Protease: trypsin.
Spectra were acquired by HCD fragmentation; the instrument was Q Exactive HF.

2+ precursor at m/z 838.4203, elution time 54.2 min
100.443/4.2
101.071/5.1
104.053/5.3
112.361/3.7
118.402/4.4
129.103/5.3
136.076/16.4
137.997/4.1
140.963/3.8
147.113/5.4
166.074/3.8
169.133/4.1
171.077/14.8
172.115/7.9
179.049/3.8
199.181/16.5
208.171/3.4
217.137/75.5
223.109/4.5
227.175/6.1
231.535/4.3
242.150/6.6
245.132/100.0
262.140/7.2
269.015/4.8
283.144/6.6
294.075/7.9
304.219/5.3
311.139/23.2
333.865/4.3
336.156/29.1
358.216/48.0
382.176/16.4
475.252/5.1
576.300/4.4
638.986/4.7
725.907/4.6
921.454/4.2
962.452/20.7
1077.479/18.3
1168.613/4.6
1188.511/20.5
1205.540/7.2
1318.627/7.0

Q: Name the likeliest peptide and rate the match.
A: {"MILIQDGSQNTNVDK": "99%"}

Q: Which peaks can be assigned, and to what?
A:
147.113 y1
262.140 y2
475.252 y4
576.300 y5
962.452 y9
1077.479 y10
1205.540 y11
1318.627 y12
245.132 b2
358.216 b3
129.103 y1-H2O
1188.511 y11-NH3
217.137 a2
199.181 int IL-CO
227.175 int IL
242.150 int IQ
101.071 imm Q
104.053 imm M

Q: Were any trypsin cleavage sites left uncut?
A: Zero.

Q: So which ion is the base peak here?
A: m/z: 245.132 | Ion: b2 | Description: the first 2 residues (MI), charge 1+